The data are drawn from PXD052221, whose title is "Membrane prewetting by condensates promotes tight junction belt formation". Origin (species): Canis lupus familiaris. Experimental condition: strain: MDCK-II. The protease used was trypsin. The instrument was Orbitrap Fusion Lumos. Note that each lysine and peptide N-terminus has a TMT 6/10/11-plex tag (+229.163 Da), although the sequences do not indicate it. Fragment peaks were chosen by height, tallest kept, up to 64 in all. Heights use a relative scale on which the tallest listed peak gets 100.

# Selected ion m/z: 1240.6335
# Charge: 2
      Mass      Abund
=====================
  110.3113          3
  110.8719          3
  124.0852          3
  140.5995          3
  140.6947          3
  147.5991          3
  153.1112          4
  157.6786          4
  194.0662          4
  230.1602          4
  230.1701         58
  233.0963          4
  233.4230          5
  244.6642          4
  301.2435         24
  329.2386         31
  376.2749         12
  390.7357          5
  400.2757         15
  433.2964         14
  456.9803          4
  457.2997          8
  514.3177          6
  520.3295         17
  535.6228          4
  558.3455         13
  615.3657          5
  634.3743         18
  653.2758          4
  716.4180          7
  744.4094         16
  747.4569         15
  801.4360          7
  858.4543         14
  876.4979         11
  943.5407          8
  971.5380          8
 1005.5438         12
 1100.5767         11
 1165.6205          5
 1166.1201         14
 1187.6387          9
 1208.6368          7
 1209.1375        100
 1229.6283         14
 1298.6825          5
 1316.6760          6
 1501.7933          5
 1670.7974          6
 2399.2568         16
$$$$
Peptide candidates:
  VAGTGEGGLEEM[Oxidation]VEELNSGK (99%)
Molecular formula: C98[13C]8H176N24[15N]2O39S; Intensity explained: 59%; Bond coverage: 18 of 19; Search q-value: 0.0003; Neutral mass: 2479.252 Da
Matched peaks: intact tag at 230.1701; a1 at 301.2435; b1 at 329.2386; y1 at 376.2749; b2 at 400.2757; y2 at 433.2964; b3 at 457.2997; y3 at 520.3295; b4 at 558.3455; b5 at 615.3657; y4 at 634.3743; a6 at 716.4180; b6 at 744.4094; y5 at 747.4569; b7 at 801.4360; b8 at 858.4543; y6 at 876.4979; a9 at 943.5407; b9 at 971.5380; y7 at 1005.5438; b10 at 1100.5767; prec-CH4SO^2+ at 1208.6368; b11 at 1229.6283